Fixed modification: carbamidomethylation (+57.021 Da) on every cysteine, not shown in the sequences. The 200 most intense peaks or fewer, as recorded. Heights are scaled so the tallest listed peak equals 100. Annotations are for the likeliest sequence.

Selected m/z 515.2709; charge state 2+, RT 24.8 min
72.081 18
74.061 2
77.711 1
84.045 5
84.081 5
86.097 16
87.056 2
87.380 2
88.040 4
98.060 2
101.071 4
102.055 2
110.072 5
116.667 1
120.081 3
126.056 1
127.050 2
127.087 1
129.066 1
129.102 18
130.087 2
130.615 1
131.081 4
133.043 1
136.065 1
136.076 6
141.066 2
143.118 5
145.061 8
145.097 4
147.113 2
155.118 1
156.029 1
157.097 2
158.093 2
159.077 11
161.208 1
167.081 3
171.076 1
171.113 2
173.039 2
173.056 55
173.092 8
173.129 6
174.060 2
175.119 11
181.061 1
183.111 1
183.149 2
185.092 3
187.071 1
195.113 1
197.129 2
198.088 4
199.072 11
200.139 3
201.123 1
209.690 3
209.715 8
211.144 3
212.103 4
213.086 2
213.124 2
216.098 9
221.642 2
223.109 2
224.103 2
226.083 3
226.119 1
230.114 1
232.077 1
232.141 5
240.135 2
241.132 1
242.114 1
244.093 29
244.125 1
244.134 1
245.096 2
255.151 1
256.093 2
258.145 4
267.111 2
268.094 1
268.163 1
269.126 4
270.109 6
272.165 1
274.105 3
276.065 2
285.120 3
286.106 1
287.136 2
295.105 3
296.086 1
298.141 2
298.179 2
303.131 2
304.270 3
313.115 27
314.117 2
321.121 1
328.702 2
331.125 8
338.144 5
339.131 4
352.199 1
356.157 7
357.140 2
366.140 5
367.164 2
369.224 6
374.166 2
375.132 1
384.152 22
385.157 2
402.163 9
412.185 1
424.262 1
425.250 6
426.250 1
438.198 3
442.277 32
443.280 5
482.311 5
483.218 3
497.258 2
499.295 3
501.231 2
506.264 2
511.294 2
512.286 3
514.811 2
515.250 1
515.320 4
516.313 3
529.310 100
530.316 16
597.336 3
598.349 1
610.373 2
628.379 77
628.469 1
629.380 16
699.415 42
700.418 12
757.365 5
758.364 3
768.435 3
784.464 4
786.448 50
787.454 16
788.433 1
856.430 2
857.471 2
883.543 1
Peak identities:
  175.12 y1
  232.14 y2
  442.28 y4
  529.31 y5
  628.38 y6
  699.42 y7
  786.45 y8
  173.06 b2
  244.09 b3
  331.13 b4
  402.16 b5
  501.23 b6
  158.09 y1-NH3
  425.25 y4-NH3
  511.29 y5-H2O
  512.29 y5-NH3
  610.37 y6-H2O
  768.44 y8-H2O
  226.08 b3-H2O
  313.12 b4-H2O
  384.15 b5-H2O
  483.22 b6-H2O
  88.04 a1
  145.06 a2
  216.10 a3
  303.13 a4
  374.17 a5
  506.26 p-H2O²⁺
  101.07 GA-CO internal
  129.07 GA internal
  131.08 AS-CO internal
  141.07 AS-H2O internal
  143.12 AV-CO internal
  157.10 SP-CO internal
  159.08 AS internal
  167.08 SP-H2O internal
  171.11 AV internal
  183.15 PI-CO internal
  185.09 SP internal
  211.14 PI internal
  212.10 ASA-H2O internal
  230.11 ASA internal
  240.14 SAV-H2O internal
  258.15 SAV internal
  287.14 GASA internal
  298.18 SPI internal
  72.08 Imm-V
  86.10 Imm-L/I
  174.06 b2 M+1
  245.10 b3 M+1
  314.12 b4-H2O M+1
  385.16 b5-H2O M+1
  426.25 y4-NH3 M+1
  443.28 y4 M+1
  530.32 y5 M+1
  629.38 y6 M+1
  700.42 y7 M+1
  787.45 y8 M+1
Proposed sequence: DGASAVSPIGR
Match probability: 99%
Modified residues: none
Theoretical neutral mass: 1028.5251 Da
Backbone bonds with an ion: 8 of 10
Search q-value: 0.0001
Source protein: Rhoptry protein ROP8 (TGGT1_363030, A0A125YM50)
Residues: 434-444
Observed mass: 1028.527 Da
Order not fixed by the main ion series: D1-G2, P8-I9

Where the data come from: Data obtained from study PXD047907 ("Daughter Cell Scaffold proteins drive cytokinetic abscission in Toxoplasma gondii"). Derived from Toxoplasma gondii GT1. The sample: material: tachyzoites. Digested with trypsin. Mass spectrometer: Q Exactive.